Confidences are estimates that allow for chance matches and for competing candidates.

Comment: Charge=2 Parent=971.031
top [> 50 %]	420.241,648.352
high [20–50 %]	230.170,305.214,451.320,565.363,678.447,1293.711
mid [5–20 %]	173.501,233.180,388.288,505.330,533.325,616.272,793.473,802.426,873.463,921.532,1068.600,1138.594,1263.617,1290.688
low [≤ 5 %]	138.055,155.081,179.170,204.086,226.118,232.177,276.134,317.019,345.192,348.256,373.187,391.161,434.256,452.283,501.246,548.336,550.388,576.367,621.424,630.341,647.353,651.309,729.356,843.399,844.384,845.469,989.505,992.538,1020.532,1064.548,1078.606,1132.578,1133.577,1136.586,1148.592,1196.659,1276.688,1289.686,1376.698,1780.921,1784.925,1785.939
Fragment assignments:
451.320 → y1+
565.363 → y2+
678.447 → y3+
793.473 → y4+
921.532 → y5+
1068.600 → y6+
1196.659 → y8+
1293.711 → y9+
647.353 → y9++
420.241 → b1+
533.325 → b2+
648.352 → b3+
802.426 → b5+
873.463 → b6+
1020.532 → b7+
1148.592 → b8+
1263.617 → b9+
1376.698 → b10+
548.336 → y2-NH3+
1276.688 → y9-NH3+
630.341 → b3-H2O+
505.330 → a2+
845.469 → a6+
992.538 → a7+
155.081 → PG internal
226.118 → PGA internal
276.134 → FQ internal
373.187 → PGAF internal
391.161 → FQD internal
501.246 → PGAFQ internal
616.272 → PGAFQD internal
305.214 → tag ion
Candidates, best first:
#1 (tmtpro)-DIDPGAFQDLNK(tmtpro) (99%)
PTMs: a TMTpro tag on the N-terminus and a TMTpro tag on K12
Calculated monoisotopic mass: 1940.0500 Da
Backbone bonds with an ion: 11 of 11
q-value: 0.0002
Source protein: SLIT and NTRK-like family, member 1 (Slitrk1, D3Z8D8)
Residues: 144-155
Organism: Rattus norvegicus
Precursor neutral mass: 1940.047 Da

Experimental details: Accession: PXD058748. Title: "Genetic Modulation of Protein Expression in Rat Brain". The origin of the sample is Rattus norvegicus. Sample conditions: material: whole brain. Protein digestion was performed with trypsin. Fragmentation: HCD; instrument: Orbitrap Fusion.